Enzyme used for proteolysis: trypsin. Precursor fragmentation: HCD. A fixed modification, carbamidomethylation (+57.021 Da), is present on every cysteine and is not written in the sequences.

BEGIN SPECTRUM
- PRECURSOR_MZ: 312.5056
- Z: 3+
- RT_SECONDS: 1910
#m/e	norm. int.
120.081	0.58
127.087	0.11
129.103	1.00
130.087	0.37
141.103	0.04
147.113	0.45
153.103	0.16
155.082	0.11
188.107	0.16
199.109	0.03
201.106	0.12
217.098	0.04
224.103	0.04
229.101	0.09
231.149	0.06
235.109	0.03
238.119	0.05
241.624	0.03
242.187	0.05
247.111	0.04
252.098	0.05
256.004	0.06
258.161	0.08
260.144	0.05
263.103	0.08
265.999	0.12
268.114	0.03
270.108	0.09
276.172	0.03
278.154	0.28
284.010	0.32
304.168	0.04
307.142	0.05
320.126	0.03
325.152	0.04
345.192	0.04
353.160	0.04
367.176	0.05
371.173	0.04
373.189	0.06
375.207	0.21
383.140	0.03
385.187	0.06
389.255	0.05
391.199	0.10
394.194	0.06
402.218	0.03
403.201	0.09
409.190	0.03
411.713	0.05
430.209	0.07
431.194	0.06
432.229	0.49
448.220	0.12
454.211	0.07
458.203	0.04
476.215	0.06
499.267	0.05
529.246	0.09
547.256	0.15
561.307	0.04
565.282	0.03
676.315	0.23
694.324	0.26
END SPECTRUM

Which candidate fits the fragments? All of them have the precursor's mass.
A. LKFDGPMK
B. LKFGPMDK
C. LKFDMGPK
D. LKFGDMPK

Choice A (LKFDGPMK).

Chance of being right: 0.99
Annotated peaks:
imm. F: 120.081
GP-28 internal: 127.087
y1-18: 129.103
y1-17: 130.087
y1: 147.113
GP internal: 155.082
y3(2+): 188.107
PM-28 internal: 201.106
PM internal: 229.101
FD-28 internal: 235.109
b2: 242.187
y2-18: 260.144
FD internal: 263.103
DGP internal: 270.108
KF internal: 276.172
y2: 278.154
FDG internal: 320.126
y3: 375.207
b3: 389.255
KFD internal: 391.199
y7-17(2+): 403.201
y7(2+): 411.713
y4: 432.229
KFDG internal: 448.220
y5-18: 529.246
y5: 547.256
b5: 561.307
y6-18: 676.315
y6: 694.324